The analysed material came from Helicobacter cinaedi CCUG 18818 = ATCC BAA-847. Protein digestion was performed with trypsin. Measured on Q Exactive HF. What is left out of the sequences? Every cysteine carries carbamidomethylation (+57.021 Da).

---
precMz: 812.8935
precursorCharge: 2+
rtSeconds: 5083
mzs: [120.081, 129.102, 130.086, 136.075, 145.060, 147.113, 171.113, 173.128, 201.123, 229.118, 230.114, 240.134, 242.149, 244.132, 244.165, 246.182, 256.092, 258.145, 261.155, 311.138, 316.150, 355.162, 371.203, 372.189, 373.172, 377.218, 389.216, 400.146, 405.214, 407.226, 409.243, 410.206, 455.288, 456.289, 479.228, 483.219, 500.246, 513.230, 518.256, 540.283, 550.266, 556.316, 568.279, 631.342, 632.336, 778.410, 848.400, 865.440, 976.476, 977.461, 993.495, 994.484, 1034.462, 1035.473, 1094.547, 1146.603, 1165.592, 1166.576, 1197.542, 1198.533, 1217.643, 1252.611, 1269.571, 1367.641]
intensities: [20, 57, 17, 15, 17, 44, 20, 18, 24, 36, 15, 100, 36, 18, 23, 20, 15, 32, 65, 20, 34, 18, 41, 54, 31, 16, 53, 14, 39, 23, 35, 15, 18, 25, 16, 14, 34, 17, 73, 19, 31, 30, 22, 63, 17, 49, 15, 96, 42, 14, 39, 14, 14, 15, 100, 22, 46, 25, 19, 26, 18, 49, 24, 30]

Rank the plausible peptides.
1. GSLDSATQSFLEQNK, probability 0.99

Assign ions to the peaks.
147.11: y1, 261.16: y2, 389.22: y3, 518.26: y4, 631.34: y5, 778.41: y6, 865.44: y7, 993.50: y8, 1094.55: y9, 1165.59: y10, 1252.61: y11, 1367.64: y12, 145.06: b2, 258.15: b3, 373.17: b4, 129.10: y1-H2O, 130.09: y1-NH3, 244.13: y2-NH3, 371.20: y3-H2O, 372.19: y3-NH3, 500.25: y4-H2O, 976.48: y8-NH3, 240.13: b3-H2O, 355.16: b4-H2O, 513.23: b6-H2O, 173.13: int. SL-CO, 201.12: int. SL, 229.12: int. LD, 230.11: int. TQ, 316.15: int. SLD, 120.08: Imm-F

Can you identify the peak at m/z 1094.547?
The signal at m/z 1094.547 is annotated y9: the last 9 residues (TQSFLEQNK), charge 1+.

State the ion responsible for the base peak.
The signal at m/z 1094.547 corresponds to y9, namely the last 9 residues (TQSFLEQNK), charge 1+.

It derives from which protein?
5-methyltetrahydropteroyltriglutamate--homocysteine S-methyltransferase (metE, A0AAI8QHW5), residues 362 to 376.

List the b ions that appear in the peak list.
b2, b3 and b4.